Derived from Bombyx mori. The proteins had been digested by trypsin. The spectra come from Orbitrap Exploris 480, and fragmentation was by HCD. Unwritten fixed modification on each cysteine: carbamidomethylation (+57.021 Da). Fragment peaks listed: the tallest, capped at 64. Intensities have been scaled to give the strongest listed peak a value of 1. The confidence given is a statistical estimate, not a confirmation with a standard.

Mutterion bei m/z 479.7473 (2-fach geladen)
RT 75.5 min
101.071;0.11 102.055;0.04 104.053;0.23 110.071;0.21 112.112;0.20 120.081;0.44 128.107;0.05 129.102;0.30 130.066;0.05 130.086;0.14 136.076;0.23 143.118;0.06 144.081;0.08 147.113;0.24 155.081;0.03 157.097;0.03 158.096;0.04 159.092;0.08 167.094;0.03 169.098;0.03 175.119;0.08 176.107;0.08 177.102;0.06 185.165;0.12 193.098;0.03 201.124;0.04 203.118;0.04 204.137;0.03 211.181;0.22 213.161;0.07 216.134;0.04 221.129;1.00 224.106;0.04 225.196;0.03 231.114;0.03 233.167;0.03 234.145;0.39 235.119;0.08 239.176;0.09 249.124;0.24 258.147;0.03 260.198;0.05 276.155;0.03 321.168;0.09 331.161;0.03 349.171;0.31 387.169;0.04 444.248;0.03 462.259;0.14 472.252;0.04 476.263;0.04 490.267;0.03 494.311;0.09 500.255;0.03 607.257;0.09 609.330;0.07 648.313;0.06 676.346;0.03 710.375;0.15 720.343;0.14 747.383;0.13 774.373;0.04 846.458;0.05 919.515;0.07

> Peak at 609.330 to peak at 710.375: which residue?
Here the gap is 101.045, a match for threonine (T) with its residue mass of 101.048.

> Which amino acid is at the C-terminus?
Lysine (K)

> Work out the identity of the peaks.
{"221.129": "a(2)", "120.081": "Imm-F", "234.145": "y(2)", "349.171": "y(3)", "129.102": "y(1)-H2O", "147.113": "y(1)", "249.124": "b(2)", "710.375": "y(6)", "130.086": "y(1)-NH3", "462.259": "y(4)", "609.330": "y(5)", "216.134": "y(2)-H2O", "331.161": "y(3)-H2O", "444.248": "y(4)-H2O", "231.114": "b(2)-H2O"}

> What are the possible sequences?
TFTFLN[Deamidated]SK
Conf.: confident, 99%